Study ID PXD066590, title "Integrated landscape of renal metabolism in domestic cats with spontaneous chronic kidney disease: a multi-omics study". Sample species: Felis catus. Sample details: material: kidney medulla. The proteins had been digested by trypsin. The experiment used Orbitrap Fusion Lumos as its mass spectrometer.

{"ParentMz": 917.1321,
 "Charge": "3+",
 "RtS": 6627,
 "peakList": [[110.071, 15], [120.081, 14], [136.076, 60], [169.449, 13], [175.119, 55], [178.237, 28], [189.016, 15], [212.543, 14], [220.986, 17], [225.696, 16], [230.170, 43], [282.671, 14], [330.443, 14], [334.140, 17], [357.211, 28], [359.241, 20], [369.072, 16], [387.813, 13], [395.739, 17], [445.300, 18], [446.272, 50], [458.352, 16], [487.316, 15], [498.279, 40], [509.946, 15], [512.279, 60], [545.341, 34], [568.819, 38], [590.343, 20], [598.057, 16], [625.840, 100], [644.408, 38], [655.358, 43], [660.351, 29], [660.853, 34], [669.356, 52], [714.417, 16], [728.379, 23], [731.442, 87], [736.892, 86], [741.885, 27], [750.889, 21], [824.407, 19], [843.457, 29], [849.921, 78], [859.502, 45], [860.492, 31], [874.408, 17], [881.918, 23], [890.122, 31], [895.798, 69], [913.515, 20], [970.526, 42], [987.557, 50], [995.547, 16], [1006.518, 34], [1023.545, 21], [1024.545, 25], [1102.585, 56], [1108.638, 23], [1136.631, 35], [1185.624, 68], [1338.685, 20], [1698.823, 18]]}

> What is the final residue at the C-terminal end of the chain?
R = arginine.

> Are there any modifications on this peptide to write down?
Yes, the peptide is modified: a TMT 6/10/11-plex tag on the N-terminus and oxidation on M11.

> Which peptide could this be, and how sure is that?
#1 (+229.16)-TRPEFYLNSYM(+15.99)DQQSVVSAIR [very high, 99%]

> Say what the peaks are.
| m/z | ion |
|---|---|
| 120.081 | imm. F |
| 136.076 | imm. Y |
| 175.119 | y1 |
| 230.170 | whole tag |
| 357.211 | b4++ |
| 359.241 | y3 |
| 446.272 | y4 |
| 487.316 | b2 |
| 512.279 | b6++ |
| 545.341 | y5 |
| 568.819 | b7++ |
| 625.840 | b8++ |
| 644.408 | y6 |
| 660.351 | b9-H2O++ |
| 660.853 | b9-H2O++ 13C |
| 669.356 | b9++ |
| 714.417 | y7-NH3 |
| 731.442 | y7 |
| 741.885 | b10-H2O++ |
| 750.889 | b10++ |
| 824.407 | b11++ |
| 843.457 | b5-NH3 |
| 859.502 | y8 |
| 881.918 | b12++ |
| 895.798 | precursor-CH4SO+++ |
| 970.526 | y9-NH3 |
| 987.557 | y9 |
| 995.547 | a6 |
| 1006.518 | b6-NH3 |
| 1023.545 | b6 |
| 1024.545 | b6 13C |
| 1102.585 | y10 |
| 1108.638 | a7 |
| 1136.631 | b7 |
| 1185.624 | y11-CH4SO |
| 1698.823 | b12-CH4SO |

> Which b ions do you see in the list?
b2, b4, b6, b7, b8, b9, b10, b11 and b12.

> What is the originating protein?
Collagen type VI alpha 3 chain (COL6A3, A0ABI7X184), residues 870 to 890.

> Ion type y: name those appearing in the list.
y1, y3, y4, y5, y6, y7, y8, y9 and y10.